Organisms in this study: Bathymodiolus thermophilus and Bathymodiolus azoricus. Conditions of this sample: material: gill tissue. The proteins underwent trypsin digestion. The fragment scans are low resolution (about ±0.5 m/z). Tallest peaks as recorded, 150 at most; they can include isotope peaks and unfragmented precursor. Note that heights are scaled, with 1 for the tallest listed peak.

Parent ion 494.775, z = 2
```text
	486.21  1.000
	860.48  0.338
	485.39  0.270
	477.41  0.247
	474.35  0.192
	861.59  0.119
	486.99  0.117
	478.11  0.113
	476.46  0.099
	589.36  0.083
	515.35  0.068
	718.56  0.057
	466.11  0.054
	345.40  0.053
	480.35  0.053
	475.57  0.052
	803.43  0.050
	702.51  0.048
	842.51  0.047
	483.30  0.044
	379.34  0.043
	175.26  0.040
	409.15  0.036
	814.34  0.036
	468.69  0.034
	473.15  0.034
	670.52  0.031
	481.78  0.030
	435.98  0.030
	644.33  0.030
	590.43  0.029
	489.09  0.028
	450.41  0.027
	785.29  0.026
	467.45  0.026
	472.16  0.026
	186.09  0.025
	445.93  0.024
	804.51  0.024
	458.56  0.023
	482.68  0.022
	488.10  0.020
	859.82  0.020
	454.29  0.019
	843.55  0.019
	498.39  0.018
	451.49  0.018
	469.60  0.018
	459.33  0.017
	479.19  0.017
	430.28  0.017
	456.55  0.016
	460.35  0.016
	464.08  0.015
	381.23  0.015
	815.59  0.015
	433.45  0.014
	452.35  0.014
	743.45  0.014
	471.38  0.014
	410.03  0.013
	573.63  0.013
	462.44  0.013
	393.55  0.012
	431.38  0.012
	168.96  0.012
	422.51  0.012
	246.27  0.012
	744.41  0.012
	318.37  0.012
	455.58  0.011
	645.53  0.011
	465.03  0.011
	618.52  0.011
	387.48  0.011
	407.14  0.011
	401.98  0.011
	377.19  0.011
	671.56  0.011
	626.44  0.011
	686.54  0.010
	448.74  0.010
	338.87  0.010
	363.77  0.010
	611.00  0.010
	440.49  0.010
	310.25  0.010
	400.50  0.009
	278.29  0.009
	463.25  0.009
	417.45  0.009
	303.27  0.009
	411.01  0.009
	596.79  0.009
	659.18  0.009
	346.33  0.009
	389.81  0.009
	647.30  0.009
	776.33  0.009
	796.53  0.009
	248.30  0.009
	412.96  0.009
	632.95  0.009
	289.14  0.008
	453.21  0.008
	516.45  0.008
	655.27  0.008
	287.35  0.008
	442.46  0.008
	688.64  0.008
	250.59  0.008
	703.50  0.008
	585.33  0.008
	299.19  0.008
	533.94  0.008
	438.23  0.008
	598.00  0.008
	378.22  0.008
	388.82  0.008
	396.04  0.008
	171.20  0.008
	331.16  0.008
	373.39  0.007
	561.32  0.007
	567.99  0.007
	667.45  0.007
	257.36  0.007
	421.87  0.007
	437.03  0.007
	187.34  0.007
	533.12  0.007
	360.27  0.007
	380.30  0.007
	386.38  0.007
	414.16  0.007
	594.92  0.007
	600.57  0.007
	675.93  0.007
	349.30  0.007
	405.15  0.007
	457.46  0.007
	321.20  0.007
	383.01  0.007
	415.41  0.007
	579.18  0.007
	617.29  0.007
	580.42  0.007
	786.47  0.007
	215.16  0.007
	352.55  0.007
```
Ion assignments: [(486.21, "parent-H2O(2+)"), (860.48, "y8"), (474.35, "y4"), (861.59, "y8 M+1"), (589.36, "y5"), (515.35, "b5"), (345.40, "y3"), (803.43, "y7"), (702.51, "y6"), (842.51, "y8-H2O"), (175.26, "y1"), (644.33, "b6"), (590.43, "y5 M+1"), (186.09, "b2"), (804.51, "y7 M+1"), (843.55, "y8-H2O M+1"), (645.53, "b6 M+1"), (516.45, "b5 M+1"), (703.50, "y6 M+1")]
Call: KGTLDEVAR, probability 0.99
Calculated mass: 987.5349 Da | Explained intensity: 45% | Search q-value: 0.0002 | Neutral mass: 987.535 Da